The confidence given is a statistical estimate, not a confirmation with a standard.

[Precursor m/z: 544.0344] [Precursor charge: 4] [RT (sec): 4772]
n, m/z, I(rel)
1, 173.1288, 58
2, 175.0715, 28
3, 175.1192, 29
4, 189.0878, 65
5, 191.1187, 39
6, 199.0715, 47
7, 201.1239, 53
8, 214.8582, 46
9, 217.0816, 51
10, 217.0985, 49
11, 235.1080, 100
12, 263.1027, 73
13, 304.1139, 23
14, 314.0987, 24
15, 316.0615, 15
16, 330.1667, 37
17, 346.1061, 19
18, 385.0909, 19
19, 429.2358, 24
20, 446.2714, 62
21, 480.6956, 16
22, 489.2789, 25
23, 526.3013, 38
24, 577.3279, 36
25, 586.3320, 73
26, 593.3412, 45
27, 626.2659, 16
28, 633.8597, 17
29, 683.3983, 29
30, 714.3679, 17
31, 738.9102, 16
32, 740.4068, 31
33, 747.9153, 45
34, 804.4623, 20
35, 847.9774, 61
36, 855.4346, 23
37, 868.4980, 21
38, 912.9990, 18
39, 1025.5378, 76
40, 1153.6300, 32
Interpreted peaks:
173.13	internal-SL-CO
189.09	internal-SE-CO
199.07	internal-SE-H2O
201.12	internal-SL
217.08	internal-SE
235.11	a2
263.10	b2
304.11	internal-SES
330.17	internal-ESL
429.24	internal-SLEV
446.27	y4
577.33	y10^2
593.34	y5
633.86	y11^2
683.40	y12^2
738.91	y13-H2O^2
740.41	y6
747.92	y13^2
804.46	y14^2
847.98	y15^2
855.43	y7
1025.54	y9
1153.63	y10
Rank 1: FDSESLEVLKGLDFFGNKK 99%
Modifications: none | Calculated mass: 2172.1103 Da | Precursor mass error: -0.8 ppm | Explained intensity: 67% | Protein match: Probable ATP-dependent RNA helicase DDX52 (Ddx52, Q8K301) | Protein positions: 35-53 | Species: Mus musculus | Observed mass: 2172.108 Da

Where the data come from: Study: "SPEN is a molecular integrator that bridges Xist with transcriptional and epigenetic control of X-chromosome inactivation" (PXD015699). The biological material was derived from Mus musculus. Conditions of this sample: material: nuclear extract; extract: GFP-trap immunoprecipitate. Digestion was done with trypsin. Fragment spectra were generated by HCD and measured on Q Exactive HF-X.